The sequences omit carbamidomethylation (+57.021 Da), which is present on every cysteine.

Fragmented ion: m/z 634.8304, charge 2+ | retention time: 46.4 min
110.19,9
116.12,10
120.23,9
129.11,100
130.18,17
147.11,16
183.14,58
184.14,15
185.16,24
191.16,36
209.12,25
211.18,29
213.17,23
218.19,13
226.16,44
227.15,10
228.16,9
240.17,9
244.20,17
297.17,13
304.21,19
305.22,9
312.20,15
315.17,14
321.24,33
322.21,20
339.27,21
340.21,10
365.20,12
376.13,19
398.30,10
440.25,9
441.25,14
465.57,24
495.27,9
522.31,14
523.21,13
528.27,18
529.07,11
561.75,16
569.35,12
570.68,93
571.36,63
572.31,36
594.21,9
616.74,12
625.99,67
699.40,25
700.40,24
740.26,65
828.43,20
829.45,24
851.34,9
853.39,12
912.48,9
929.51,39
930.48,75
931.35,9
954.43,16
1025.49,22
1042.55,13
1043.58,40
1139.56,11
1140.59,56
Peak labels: 147.11 y1 +K; 218.19 y2 +A; 365.20 y3 +F; 528.27 y4 +Y; 740.26 y6 +PD; 853.39 y7 +I; 954.43 y8 +T; 1025.49 y9 +A; 244.20 b2 +DK; 315.17 b3 +A; 129.11 y1-H2O; 226.16 b2-H2O; 297.17 b3-H2O; 625.99 precursor-H2O++; 120.23 imm. F
Possible peptides:
1) DKATIPDYFAK (confident, 99%)
PTMs: none; Error: +1.1 ppm; Measured neutral mass: 1267.646 Da; Stretches of unproven order: D1-K2, P6-D7

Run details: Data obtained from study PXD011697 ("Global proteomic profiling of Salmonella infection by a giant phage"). The biological source of the sample is Salmonella phage SPN3US. Recorded for this sample: material: cells; medium: M9CA medium with glucose. Proteins were subjected to digestion with trypsin. Spectra from Orbitrap Fusion Lumos. The fragment scans are low resolution (about ±0.5 m/z).